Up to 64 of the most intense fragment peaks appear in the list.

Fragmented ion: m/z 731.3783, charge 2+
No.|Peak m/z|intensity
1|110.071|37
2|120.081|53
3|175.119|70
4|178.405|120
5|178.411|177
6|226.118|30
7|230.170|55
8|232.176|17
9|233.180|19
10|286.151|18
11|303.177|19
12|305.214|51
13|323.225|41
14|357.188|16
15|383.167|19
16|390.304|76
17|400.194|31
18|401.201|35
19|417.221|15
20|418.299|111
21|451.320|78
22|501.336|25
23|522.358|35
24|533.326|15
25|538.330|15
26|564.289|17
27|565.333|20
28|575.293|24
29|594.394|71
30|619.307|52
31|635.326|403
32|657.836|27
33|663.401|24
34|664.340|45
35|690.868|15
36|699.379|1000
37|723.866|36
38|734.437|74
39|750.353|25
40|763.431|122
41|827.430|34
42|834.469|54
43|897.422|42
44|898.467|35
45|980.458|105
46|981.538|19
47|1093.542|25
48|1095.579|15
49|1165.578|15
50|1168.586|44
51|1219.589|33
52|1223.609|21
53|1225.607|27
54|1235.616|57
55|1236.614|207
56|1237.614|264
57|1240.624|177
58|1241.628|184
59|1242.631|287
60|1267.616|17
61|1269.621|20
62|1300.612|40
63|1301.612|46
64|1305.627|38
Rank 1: [TMTpro]-LM[Oxidation]FDAFNQR
Assignment confidence: firm
Mods: a TMTpro tag on the N-terminus and oxidation on M2 | Molecular formula: C59[13C]7H101N15[15N]2O18S | Error: +0.9 ppm | Matched intensity: 48% | Bond coverage: 8 of 8 | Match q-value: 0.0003 | Organism: Homo sapiens | Residues whose order the peaks leave open: none
Peak labels: 175.119 = y1+ +R, 303.177 = y2+ +Q, 417.221 = y3+ +N, 564.289 = y4+ +F, 635.326 = y5+ +A, 750.353 = y6+ +D, 897.422 = y7+ +F, 418.299 = b1+ +[TMTpro]-L, 565.333 = b2+ +M[Oxidation], 827.430 = b4+ +FD, 898.467 = b5+ +A, 286.151 = y2-NH3+, 400.194 = y3-NH3+, 980.458 = y8-CH4SO+, 501.336 = b2-CH4SO+, 763.431 = b4-CH4SO+, 834.469 = b5-CH4SO+, 981.538 = b6-CH4SO+, 1095.579 = b7-CH4SO+, 1269.621 = b8-H2O+, 390.304 = a1+, 699.379 = precursor-CH4SO++, 120.081 = imm(F), 305.214 = cleaved tag

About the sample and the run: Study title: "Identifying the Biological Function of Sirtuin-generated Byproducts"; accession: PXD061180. Source organism: Homo sapiens. Experimental condition: strain: HCT116; material: cell lysate; extract: soluble fraction after 48-58 °C heat gradient; multiplexed treatments: water control, O-acetyl-ADP-ribose, ADP-ribose, nicotinamide, NAD, AMP (1 mM each). Digested with trypsin. Which instrument and fragmentation? Orbitrap Fusion Lumos and HCD.